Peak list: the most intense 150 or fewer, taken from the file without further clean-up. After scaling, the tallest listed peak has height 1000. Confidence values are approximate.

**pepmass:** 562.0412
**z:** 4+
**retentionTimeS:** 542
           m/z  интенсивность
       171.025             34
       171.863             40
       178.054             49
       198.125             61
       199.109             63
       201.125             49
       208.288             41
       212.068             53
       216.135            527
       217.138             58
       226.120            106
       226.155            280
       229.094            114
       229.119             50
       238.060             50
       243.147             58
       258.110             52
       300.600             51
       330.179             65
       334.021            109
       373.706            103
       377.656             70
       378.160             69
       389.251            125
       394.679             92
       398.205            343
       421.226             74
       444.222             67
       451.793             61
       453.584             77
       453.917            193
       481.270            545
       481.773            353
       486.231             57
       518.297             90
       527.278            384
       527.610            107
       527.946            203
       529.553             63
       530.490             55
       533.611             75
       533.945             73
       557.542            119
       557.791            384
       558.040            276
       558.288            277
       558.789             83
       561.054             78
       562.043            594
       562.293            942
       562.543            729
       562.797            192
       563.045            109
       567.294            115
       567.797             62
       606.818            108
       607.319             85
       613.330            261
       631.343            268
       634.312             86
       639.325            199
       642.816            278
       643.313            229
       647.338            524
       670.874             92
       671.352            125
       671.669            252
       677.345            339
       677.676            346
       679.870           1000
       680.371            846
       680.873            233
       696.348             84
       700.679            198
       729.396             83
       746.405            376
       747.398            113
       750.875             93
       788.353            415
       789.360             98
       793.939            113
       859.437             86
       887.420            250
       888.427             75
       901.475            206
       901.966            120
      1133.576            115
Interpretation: SKNNSQEVPKGDSKVEENKK
Confidence in the match: 0.99
Competing matches: none found
Explained intensity: 80%
Bond coverage: 12 of 19
Source protein: RE1-silencing transcription factor (REST, Q13127)
Organism: Homo sapiens
Precursor neutral mass: 2244.136 Da
Peak labels:
- b2-H2O+, 198.125
- b2-NH3+, 199.109
- int. EV-CO, 201.125
- b2+, 216.135
- b2+ isotope, 217.138
- int. PK, 226.155
- int. NN, 229.094
- int. EV, 229.119
- int. KN, 243.147
- int. QE, 258.110
- b3+, 330.179
- y6++, 373.706
- y3+, 389.251
- b7++, 394.679
- int. PKGD, 398.205
- y11+++, 421.226
- b4+, 444.222
- y12+++, 453.584
- y8++, 481.270
- y8++ isotope, 481.773
- y4+, 518.297
- b15+++, 533.611
- b15+++ isotope, 533.945
- prec-H2O++++, 557.542
- prec-NH3++++, 557.791
- prec-NH3++++ isotope, 558.040
- prec-NH3++++ 2nd isotope, 558.288
- prec++++, 562.043
- prec++++ isotope, 562.293
- prec++++ 2nd isotope, 562.543
- prec++++ 3rd isotope, 562.797
- y10++, 567.294
- y10++ isotope, 567.797
- int. PKGDSK, 613.330
- y11++, 631.343
- y17+++, 639.325
- b12++, 642.816
- b12++ isotope, 643.313
- y5+, 647.338
- y12-H2O++, 670.874
- y12-NH3++, 671.352
- y18+++, 677.345
- y18+++ isotope, 677.676
- y12++, 679.870
- y12++ isotope, 680.371
- y12++ 2nd isotope, 680.873
- y13++, 729.396
- y6+, 746.405
- b7+, 788.353
- b7+ isotope, 789.360
- b8+, 887.420
- b8+ isotope, 888.427
- y16++, 901.475
- y10+, 1133.576

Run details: Organism(s): Homo sapiens. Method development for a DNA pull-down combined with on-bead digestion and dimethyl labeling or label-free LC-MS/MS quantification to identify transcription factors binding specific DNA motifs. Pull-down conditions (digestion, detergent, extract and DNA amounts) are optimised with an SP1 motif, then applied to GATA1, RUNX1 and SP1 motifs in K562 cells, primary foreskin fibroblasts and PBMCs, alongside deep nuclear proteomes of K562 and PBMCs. Recorded for this sample: treatment: SP1 motif DNA; method: label-free; reduction/alkylation: DTT and iodoacetamide. Digested with trypsin. Frag. method: HCD.